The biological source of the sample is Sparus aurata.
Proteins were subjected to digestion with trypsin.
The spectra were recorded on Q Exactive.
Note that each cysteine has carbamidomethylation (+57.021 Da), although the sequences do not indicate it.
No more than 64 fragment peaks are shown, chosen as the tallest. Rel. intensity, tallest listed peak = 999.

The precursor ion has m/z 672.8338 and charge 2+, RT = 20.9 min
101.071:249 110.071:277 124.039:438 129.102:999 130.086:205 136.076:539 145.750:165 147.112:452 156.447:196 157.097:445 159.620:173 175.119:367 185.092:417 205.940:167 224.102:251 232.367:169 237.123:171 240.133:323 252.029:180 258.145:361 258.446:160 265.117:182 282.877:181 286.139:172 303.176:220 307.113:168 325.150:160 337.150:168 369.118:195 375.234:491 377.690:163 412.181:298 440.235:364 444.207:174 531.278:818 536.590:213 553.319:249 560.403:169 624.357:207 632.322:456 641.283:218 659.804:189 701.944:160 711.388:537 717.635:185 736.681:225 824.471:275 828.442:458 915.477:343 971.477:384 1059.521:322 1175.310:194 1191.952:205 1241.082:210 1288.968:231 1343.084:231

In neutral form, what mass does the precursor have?
1343.653 Da, the result of (m/z minus 1.00728) times 2.

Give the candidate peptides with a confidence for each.
* SPTSGSPVTPSAEK (prob. 0.99)

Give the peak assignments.
129.10 y1-H2O, 531.28 y5, 828.44 y8, 632.32 y6, 147.11 y1, 157.10 a2, 185.09 b2, 258.15 a3, 915.48 y9, 1059.52 y11, 412.18 b5-H2O, 130.09 y1-NH3, 286.14 b3

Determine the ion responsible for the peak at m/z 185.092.
The ion b2 accounts for m/z 185.092: the first 2 residues (SP), charge 1+.